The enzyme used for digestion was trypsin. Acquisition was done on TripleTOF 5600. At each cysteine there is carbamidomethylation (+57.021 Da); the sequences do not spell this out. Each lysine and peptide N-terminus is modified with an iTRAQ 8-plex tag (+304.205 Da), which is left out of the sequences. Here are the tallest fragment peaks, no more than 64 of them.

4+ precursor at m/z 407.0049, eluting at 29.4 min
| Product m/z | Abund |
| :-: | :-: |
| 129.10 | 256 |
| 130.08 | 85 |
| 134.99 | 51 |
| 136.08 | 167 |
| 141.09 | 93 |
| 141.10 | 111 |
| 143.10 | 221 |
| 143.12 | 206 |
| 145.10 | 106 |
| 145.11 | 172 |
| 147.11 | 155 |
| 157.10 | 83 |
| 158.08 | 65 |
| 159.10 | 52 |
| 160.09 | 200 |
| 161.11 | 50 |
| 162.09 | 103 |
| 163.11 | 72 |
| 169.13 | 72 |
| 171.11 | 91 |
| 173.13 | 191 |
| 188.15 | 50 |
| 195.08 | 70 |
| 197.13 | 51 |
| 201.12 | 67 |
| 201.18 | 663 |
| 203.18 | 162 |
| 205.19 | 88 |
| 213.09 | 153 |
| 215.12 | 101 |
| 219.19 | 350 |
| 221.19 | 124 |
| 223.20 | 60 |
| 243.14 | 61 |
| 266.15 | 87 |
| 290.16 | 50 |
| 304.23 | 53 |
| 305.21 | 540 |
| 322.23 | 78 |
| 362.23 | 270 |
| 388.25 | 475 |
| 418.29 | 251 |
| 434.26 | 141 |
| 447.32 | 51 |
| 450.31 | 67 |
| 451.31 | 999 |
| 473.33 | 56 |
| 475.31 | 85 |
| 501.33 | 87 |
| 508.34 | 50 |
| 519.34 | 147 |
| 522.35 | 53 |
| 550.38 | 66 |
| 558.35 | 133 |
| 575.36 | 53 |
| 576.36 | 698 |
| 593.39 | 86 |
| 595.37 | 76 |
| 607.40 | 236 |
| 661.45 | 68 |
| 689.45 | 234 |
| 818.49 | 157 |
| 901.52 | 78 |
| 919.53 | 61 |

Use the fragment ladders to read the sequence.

Since the precursor at m/z 407.0049 has charge 4+, its neutral mass is 1623.990 Da.

y series, C-terminal end first, starting from the mass of water plus a proton (19.018):
y1 451.31: +432.29 = K(+304.21)
y2 550.38: +99.07 = V
y3 607.40: +57.02 = G
Last y -> MH+ (whole peptide): 1017.60 = a gap of unknown composition

The b series goes from the N-terminus, and its starting value is a proton (1.007):
b2 519.34: +518.33 = a gap (could be L/I + T, after taking off the terminal +304.21, in either order)
b3 576.36: +57.02 = G
b4 689.45: +113.09 = L/I
b5 818.49: +129.04 = E
b6 919.53: +101.04 = T

Joining the ladders at b 919.53 and y 607.40: 99.08 = V

Sequence with mass gaps: <518.33>GLETVGVK. Any L could be I.

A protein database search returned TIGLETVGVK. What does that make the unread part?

518.33 = (itraq8)-TI (calculated 518.337)
Its calculated mass is 1624.002 Da, and the precursor gives 1623.990.

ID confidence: 99%
Fragment ions: 451.31 y1, 550.38 y2, 607.40 y3, 519.34 b2, 576.36 b3, 689.45 b4, 818.49 b5, 919.53 b6, 501.33 b2-H2O, 558.35 b3-H2O, 901.52 b6-H2O, 661.45 a4, 305.21 cleaved tag